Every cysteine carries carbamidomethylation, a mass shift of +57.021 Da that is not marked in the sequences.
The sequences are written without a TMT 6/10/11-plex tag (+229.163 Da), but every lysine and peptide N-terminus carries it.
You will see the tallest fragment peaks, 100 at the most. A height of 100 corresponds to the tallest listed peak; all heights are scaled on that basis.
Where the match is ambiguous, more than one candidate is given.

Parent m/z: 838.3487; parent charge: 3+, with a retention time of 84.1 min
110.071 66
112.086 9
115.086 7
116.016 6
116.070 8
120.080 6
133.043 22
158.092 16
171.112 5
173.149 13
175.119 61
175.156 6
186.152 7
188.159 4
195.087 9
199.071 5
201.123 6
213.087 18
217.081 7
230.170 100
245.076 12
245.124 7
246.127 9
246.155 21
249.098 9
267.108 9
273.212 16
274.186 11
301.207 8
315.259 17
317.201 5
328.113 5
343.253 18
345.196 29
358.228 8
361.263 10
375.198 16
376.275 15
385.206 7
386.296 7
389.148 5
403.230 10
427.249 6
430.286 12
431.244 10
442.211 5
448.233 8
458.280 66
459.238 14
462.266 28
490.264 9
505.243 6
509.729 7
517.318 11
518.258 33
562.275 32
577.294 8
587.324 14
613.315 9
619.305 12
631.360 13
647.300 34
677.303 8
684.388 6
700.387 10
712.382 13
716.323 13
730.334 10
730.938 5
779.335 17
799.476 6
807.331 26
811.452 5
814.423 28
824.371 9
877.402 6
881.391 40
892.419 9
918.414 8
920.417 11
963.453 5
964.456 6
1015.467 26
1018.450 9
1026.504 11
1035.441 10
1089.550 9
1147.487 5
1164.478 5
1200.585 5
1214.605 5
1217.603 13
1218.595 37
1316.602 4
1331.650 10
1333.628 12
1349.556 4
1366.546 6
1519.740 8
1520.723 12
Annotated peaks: y1+ (175.119), y3+ (448.233), y4+ (562.275), y5+ (677.303), y6+ (824.371), y7+ (881.391), y8+ (1018.450), y8++ (509.729), y9+ (1147.487), y11+ (1349.556), b1+ (301.207), b2+ (358.228), b3+ (518.258), b4+ (647.300), b5+ (807.331), b6+ (920.417), b7+ (1035.441), b8+ (1164.478), b10+ (1366.546), y1-NH3+ (158.092), a1+ (273.212), a3+ (490.264), a4+ (619.305), a5+ (779.335), a6+ (892.419), internal CLN(+0.98) (389.148), immonium H (110.071), immonium R-NH3 (112.086), immonium F (120.080), immonium C(cam) (133.043), whole tag (230.170)
Top candidate: AGCECLN(+0.98)ESDEHGFDNCLR
Probability correct: 0.99
Modified residues: deamidation on N7 | Formula: C97[13C]4H154N29[15N]O39S3 | Share of listed intensity explained: 43% | Bonds covered: 16 of 18 | Source protein: Thioredoxin-like protein 1 (TXNL1, O43396) | Location: 133-151

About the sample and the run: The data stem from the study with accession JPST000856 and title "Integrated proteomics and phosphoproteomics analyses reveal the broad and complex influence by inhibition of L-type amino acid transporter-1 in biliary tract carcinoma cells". The sample derives from Homo sapiens. Recorded for this sample: strain: KKU-055; material: biliary tract cancer cells; extract: whole proteome. The peptides come from proteins digested with trypsin. Data acquired on Q Exactive.